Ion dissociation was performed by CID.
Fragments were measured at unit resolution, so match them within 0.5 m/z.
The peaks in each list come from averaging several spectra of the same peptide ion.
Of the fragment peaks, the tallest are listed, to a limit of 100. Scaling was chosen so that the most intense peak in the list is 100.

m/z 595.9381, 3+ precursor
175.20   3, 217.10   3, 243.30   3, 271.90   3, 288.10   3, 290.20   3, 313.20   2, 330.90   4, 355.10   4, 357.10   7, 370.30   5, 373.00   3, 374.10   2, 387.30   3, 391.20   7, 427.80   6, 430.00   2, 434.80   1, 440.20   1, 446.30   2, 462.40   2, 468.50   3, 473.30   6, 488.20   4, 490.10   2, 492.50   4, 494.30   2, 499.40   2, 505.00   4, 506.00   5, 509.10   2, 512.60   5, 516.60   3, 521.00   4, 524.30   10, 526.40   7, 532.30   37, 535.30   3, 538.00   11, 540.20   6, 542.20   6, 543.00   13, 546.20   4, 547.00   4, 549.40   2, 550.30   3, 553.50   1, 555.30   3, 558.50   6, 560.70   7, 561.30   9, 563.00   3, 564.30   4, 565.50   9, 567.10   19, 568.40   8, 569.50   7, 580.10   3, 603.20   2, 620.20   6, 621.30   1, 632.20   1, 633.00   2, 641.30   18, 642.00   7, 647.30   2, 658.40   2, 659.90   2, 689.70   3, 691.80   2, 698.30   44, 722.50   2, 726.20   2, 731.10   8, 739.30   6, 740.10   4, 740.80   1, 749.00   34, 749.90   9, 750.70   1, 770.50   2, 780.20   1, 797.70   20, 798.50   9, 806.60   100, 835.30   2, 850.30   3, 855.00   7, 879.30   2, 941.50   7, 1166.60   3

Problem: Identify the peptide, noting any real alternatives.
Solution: SSDTNDPQSDSQHVLR (prob. 0.99)

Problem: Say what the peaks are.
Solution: y(2) +LR 288.10, y(3) +V 387.30, y(4) +H 524.30, y(6) +SQ 739.30, y(8) +SD 941.50, y(9)(2+) +Q 535.30, y(10) +P 1166.60, y(11)(2+) +D 641.30, y(12)(2+) +N 698.30, y(13)(2+) +T 749.00, y(14)(3+) +D 538.00, y(15)(3+) +S 567.10, b(3) +SSD 290.20, b(4) +T 391.20, b(6) +ND 620.20, b(5)-NH3 488.20, b(6)-NH3 603.20, y(14)-H2O(3+) or y(14)-NH3(3+) 532.30, y(15)-H2O(3+) or y(15)-NH3(3+) 561.30, y(14)(2+) or b(15)(2+) 806.60, b(6) iso1 621.30